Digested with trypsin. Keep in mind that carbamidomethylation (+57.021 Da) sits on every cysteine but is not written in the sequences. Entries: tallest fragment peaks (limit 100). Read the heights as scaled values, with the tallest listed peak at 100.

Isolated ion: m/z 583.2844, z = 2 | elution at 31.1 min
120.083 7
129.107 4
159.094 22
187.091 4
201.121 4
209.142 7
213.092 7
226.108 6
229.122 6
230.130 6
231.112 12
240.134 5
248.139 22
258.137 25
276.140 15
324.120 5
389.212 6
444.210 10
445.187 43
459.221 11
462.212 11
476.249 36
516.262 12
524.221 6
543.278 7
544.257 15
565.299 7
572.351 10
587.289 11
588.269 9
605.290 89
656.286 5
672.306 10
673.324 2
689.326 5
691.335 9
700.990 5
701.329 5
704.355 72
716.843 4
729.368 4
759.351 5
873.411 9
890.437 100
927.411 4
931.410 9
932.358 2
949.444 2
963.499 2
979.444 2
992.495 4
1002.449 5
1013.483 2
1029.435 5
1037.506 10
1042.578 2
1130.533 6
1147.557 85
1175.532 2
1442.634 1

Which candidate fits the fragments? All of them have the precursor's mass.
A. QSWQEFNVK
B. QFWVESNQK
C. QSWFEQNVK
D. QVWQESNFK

QFWVESNQK, labeled B. Matched b and y fragment ions: 1 for A, 7 for B, 1 for C and 1 for D.

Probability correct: 0.99
Peak assignments:
- immonium F, 120.083
- immonium W, 159.094
- a2, 248.139
- y3, 389.212
- b3-H2O, 444.210
- b3-NH3, 445.187
- y4-NH3, 459.221
- b3, 462.212
- y4, 476.249
- b4-H2O, 543.278
- b4-NH3, 544.257
- y5-H2O, 587.289
- y5-NH3, 588.269
- y5, 605.290
- b5-H2O, 672.306
- y6, 704.355
- b6-H2O, 759.351
- y7-NH3, 873.411
- y7, 890.437
- b8-NH3, 1002.449
- y8, 1037.506